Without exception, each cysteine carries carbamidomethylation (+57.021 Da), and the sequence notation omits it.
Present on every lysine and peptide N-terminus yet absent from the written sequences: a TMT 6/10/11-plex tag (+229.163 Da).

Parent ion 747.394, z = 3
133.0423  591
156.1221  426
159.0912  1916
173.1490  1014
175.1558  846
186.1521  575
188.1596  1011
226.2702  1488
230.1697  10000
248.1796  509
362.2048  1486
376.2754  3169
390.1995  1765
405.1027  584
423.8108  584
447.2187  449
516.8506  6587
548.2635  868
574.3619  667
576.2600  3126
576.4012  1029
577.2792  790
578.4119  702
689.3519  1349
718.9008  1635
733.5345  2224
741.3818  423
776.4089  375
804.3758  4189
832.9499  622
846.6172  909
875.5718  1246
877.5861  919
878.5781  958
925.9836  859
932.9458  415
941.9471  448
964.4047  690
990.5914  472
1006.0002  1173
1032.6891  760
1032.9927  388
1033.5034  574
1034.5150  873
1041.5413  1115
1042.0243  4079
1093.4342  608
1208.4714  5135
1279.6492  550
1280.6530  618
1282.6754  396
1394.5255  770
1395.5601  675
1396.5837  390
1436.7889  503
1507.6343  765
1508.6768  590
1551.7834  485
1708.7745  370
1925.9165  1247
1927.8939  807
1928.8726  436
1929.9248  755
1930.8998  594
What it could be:
  CGEIDCEDWIKK, probability 99%
Chemical formula: C89[13C]12H161N20[15N]3O29S2
Monoisotopic mass: 2239.1586 Da
Precursor neutral mass: 2239.160 Da
Termini: one end was not made by the enzyme
Order taken from the database: none
Matched peaks:
133.04,Imm-C(cam)
159.09,Imm-W
230.17,tag ion
362.20,a1
376.28,y1
390.20,b1
405.10,int(DCE)
423.81,y3^2
447.22,b2
516.85,y4^2
548.26,a3
574.36,y5^2
576.26,b3
689.35,b4
718.90,y7^2
733.53,y2
741.38,precursor-18^3
776.41,y8^2
804.38,b5
832.95,y9^2
846.62,y3
925.98,y11^2
932.95,b11^2
964.40,b6
1032.69,y4
1093.43,b7
1208.47,b8
1436.79,y7
1507.63,b10

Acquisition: Sample species: Homo sapiens. The sample: strain: SaOS-2; material: osteosarcoma cells; tmt mix: MST4 overexpression and empty vector control, three replicates each. Cleavage enzyme: trypsin. How were the spectra acquired? On Orbitrap Fusion, using HCD.